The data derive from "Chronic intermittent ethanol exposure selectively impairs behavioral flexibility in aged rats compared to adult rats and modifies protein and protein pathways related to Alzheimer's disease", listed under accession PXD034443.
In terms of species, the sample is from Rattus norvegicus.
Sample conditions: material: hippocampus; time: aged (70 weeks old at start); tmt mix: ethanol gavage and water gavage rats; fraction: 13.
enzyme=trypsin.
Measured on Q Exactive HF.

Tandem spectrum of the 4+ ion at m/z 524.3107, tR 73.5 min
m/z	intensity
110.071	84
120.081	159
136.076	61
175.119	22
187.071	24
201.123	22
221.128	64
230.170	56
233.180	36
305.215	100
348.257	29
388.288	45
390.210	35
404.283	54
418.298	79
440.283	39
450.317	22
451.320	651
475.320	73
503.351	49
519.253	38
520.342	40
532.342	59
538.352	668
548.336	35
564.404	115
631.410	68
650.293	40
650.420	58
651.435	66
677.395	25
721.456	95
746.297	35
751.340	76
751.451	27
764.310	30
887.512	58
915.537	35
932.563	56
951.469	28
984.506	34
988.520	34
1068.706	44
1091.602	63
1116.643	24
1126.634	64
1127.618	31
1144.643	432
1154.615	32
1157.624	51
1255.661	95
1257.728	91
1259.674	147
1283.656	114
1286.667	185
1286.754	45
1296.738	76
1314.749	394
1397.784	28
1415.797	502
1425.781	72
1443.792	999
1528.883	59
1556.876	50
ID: [TMTpro]-LGW[Oxidation]VRPDLGELSK[TMTpro]
Probability: 0.90
Modifications: a TMTpro tag on the N-terminus, oxidation on W3 and a TMTpro tag on K13
Molecular formula: C83[13C]14H158N20[15N]4O26
Protein's organism: Rattus norvegicus
What each peak is: GE internal (187.07) | LS internal (201.12) | intact tag (305.22) | b_1 (418.30) | y_1 (451.32) | b_2 (475.32) | y_2-H2O (520.34) | y_2 (538.35) | y_3 (651.44) | b_3 (677.40) | b_5-NH3 (915.54) | b_5 (932.56) | a_7 (1116.64) | b_7-H2O (1126.63) | b_7-NH3 (1127.62) | b_7 (1144.64) | b_8 (1257.73) | a_9 (1286.75) | b_9-H2O (1296.74) | b_9 (1314.75) | a_10 (1415.80) | b_10-H2O (1425.78) | b_10 (1443.79) | a_11 (1528.88) | b_11 (1556.88)